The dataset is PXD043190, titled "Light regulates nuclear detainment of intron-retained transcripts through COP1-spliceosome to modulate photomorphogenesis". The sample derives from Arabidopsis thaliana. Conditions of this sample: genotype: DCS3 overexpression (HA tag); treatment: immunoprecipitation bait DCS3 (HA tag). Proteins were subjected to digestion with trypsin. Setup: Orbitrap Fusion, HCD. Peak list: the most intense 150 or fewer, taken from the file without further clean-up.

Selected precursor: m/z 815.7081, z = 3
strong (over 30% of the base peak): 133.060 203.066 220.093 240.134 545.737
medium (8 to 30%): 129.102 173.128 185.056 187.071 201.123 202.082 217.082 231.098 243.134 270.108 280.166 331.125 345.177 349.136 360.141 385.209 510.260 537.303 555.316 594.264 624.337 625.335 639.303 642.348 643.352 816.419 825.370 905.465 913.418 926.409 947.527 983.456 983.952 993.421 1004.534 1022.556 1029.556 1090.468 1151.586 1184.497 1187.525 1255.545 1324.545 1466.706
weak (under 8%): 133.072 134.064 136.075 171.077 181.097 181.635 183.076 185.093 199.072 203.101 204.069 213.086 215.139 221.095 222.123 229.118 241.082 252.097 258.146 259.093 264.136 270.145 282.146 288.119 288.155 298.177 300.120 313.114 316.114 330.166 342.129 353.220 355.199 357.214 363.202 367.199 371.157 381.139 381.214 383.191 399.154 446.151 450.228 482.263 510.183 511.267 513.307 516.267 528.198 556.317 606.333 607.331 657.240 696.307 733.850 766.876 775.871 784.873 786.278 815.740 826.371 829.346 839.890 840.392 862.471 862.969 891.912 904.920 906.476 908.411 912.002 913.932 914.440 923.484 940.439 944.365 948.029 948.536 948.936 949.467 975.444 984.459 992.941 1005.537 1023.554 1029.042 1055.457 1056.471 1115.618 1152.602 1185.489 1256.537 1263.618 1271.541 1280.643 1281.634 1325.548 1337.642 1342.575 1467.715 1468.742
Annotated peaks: y1 = 133.060, y2 = 220.093, y3 = 349.136, b2 = 258.146, b3 = 355.199, b5 = 555.316, b6 = 642.348, b9 = 923.484, b10 = 1022.556, b11 = 1151.586, b12 = 1280.643, b13 = 1337.642, b14 = 1466.706, b14(2+) = 733.850, b17(2+) = 913.418, b18(2+) = 948.936, y2-18 = 202.082, y2-17 = 203.066, y3-18 = 331.125, y10-18 = 1090.468, b2-18 = 240.134, b5-18 = 537.303, b6-18 = 624.337, b9-18 = 905.465, b10-18 = 1004.534, b12-17 = 1263.618, b15-17(2+) = 775.871, b16-18(2+) = 839.890, b16-17(2+) = 840.392, b17-17(2+) = 904.920, b18-17(2+) = 940.439, b19-18(2+) = 983.456, int. TV-28 = 173.128, int. SP = 185.093, int. EG = 187.071, int. ES-18 = 199.072, int. TV = 201.123, int. ET-28 = 203.101, int. ET-18 = 213.086, int. LE-28 = 215.139, int. ES = 217.082, int. VE = 229.118, int. ET = 231.098, int. EE-18 = 241.082, int. LE = 243.134, int. EE = 259.093, int. SPP-18 = 264.136, int. GET-18 = 270.108, int. TVS-18 = 270.145, int. PTV-18 = 280.166, int. SPP = 282.146, int. GET = 288.119, int. TVS = 288.155, int. PTV = 298.177, int. EEG = 316.114, int. SLE = 330.166, int. ETE-18 = 342.129, int. ETE = 360.141, int. VSPP = 381.214, int. PTVS = 385.209, int. PTVSP = 482.263, int. PPSVE = 510.260, int. PPSVEE = 639.303, y1 13C = 134.064, y2-17 13C = 204.069, y2 13C = 221.095, int. PPSVE 13C = 511.267, b5 13C = 556.317, b6-18 13C = 625.335, b6 13C = 643.352, b9-18 13C = 906.476, b19-18(2+) 13C = 983.952, b19-18(2+) 13C2 = 984.459, b10-18 13C = 1005.537, b10 13C = 1023.554, b14 13C = 1467.715
Proposed sequence: EKPTVSPPSVEEGETEEASLESN
P(correct): 99%
PTMs: none | Chemical formula: C101H161N25O45 | Theoretical neutral mass: 2444.1078 Da | Mass error: -2.2 ppm | Explained intensity: 61% | Backbone bonds with an ion: 15 of 22 | Neutral mass: 2444.102 Da